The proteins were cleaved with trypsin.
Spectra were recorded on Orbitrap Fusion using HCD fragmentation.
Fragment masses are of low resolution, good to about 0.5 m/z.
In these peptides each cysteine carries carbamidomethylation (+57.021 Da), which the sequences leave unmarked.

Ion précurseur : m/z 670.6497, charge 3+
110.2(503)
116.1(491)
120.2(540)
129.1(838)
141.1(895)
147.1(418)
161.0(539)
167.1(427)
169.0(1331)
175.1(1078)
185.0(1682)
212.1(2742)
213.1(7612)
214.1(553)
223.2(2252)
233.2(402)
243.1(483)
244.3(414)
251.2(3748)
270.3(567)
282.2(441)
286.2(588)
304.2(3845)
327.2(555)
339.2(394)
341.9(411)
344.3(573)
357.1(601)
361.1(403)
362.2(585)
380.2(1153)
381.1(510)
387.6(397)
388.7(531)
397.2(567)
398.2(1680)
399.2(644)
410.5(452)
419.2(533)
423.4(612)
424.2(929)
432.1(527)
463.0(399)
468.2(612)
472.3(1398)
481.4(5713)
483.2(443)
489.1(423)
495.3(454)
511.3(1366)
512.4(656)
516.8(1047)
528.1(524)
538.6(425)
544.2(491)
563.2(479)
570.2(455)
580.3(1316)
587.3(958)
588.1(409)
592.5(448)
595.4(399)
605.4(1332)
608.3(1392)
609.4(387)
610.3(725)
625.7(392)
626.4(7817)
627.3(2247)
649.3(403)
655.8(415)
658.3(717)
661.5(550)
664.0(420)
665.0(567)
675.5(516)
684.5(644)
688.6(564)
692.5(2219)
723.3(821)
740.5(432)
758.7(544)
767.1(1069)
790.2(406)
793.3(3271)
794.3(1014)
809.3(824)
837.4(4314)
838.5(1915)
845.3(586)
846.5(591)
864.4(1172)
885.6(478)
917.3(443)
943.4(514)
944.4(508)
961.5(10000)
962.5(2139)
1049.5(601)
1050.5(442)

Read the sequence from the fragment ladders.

With a charge of 3+, the precursor at m/z 670.6497 amounts to 2008.927 Da as a neutral molecule.

Stepping through the y ions from the C-terminus, beginning from water plus a proton (19.018):
y1 175.1: +156.1 = R
y2 304.2: +129.1 = E
y3 419.2: +115.0 = D
y4 605.4: +186.2 = W
y5 692.5: +87.1 = S
y6 793.3: +100.8 = T
y7 864.4: +71.1 = A
y8 961.5: +97.1 = P
Going from the last y ion to the whole peptide (MH+): 1048.4 = residues left unassigned

Take a proton (1.007) as the start and read the b series from the N-terminus:
b2 251.2: +250.2 = maybe H + L/I, or S + Y; order not shown
b3 398.2: +147.0 = F
b4 511.3: +113.1 = L/I
b5 626.4: +115.1 = D
b6 723.3: +96.9 = P
b7 837.4: +114.1 = N
b9 1049.5: +212.1 = maybe D + P, or L/I + V; order not shown

So far the sequence reads (250.2 Da)FLDPN(212.1 Da)PATSWDER, with masses in place of the unread parts. Mass does not tell L from I, so L stands for either.

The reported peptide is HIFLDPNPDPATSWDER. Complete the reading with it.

HI accounts for the 250.2 gap (calc. 250.143).
PD accounts for the 212.1 gap (calc. 212.080).
Whole peptide: calculated 2008.928 Da, measured 2008.927.

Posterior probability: 0.99
Explained peaks: immonium F at 120.2, y1 at 175.1, a2 at 223.2, b2-H2O at 233.2, b2 at 251.2, y2-H2O at 286.2, y2 at 304.2, b3-H2O at 380.2, b3 at 398.2, b3 isotope at 399.2, y3 at 419.2, y8-H2O^2+ at 472.3, y8^2+ at 481.4, b4 at 511.3, y10^2+ or y4-H2O at 587.3, y4 at 605.4, b5-H2O at 608.3, b5 at 626.4, b5 isotope at 627.3, y5 at 692.5, b6 at 723.3, y6 at 793.3, y6 isotope at 794.3, b7 at 837.4, b7 isotope at 838.5, y7 at 864.4, y8 at 961.5, y8 isotope at 962.5, b9 at 1049.5, b9 isotope at 1050.5